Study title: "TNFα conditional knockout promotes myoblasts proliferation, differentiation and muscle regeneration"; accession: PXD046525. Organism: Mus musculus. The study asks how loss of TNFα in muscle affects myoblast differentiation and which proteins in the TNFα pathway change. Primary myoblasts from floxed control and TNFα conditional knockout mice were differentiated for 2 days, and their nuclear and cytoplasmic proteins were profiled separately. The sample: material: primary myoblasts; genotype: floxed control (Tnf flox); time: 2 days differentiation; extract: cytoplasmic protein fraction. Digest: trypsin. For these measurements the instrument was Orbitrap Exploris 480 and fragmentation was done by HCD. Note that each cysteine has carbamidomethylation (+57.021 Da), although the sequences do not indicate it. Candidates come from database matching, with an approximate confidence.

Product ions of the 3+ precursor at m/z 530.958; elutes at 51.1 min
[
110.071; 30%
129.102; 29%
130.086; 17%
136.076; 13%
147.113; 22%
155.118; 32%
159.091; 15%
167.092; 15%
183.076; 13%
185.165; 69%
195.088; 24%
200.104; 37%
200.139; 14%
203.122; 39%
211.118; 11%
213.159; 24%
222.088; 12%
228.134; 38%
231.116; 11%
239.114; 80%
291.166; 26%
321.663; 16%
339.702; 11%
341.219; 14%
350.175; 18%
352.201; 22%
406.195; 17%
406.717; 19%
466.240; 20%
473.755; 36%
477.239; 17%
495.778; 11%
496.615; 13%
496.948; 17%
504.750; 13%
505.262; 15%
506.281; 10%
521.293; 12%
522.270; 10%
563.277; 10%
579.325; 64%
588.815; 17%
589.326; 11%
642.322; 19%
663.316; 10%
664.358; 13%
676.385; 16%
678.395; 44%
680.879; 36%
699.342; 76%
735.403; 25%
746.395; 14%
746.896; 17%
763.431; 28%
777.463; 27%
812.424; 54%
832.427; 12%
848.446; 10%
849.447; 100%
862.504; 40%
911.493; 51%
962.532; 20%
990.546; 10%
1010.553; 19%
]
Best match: VMALWHQLHINTK
Probability: 90%
Elemental formula: C73H115N21O17S
Monoisotopic mass: 1589.8501 Da
Share of listed intensity explained: 17%
Bonds covered: 5 of 12
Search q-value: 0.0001
Protein: Microtubule-actin cross-linking factor 1, isoforms 1/2/3/4 (Macf1, Q9QXZ0)
Order not shown by the fragments: A3-L4, H6-T12
Fragment annotation:
[
110.071; 30% imm. H
129.102; 29% y1-H2O+
130.086; 17% y1-NH3+
136.076; 13% ?
147.113; 22% y1+
155.118; 32% ?
159.091; 15% imm. W
167.092; 15% ?
183.076; 13% ?
185.165; 69% ?
195.088; 24% ?
200.104; 37% ?
200.139; 14% ?
203.122; 39% a2+
211.118; 11% ?
213.159; 24% ?
222.088; 12% ?
228.134; 38% ?
231.116; 11% b2+
239.114; 80% ?
291.166; 26% ?
321.663; 16% ?
339.702; 11% ?
341.219; 14% ?
350.175; 18% ?
352.201; 22% ?
406.195; 17% ?
406.717; 19% ?
466.240; 20% ?
473.755; 36% ?
477.239; 17% ?
495.778; 11% y8++
496.615; 13% ?
496.948; 17% ?
504.750; 13% ?
505.262; 15% ?
506.281; 10% ?
521.293; 12% ?
522.270; 10% ?
563.277; 10% ?
579.325; 64% ?
588.815; 17% y9++
589.326; 11% ?
642.322; 19% ?
663.316; 10% ?
664.358; 13% ?
676.385; 16% ?
678.395; 44% ?
680.879; 36% y11++
699.342; 76% ?
735.403; 25% ?
746.395; 14% y12++
746.896; 17% y12++ isotope
763.431; 28% ?
777.463; 27% ?
812.424; 54% ?
832.427; 12% ?
848.446; 10% ?
849.447; 100% ?
862.504; 40% ?
911.493; 51% ?
962.532; 20% ?
990.546; 10% y8+
1010.553; 19% ?
]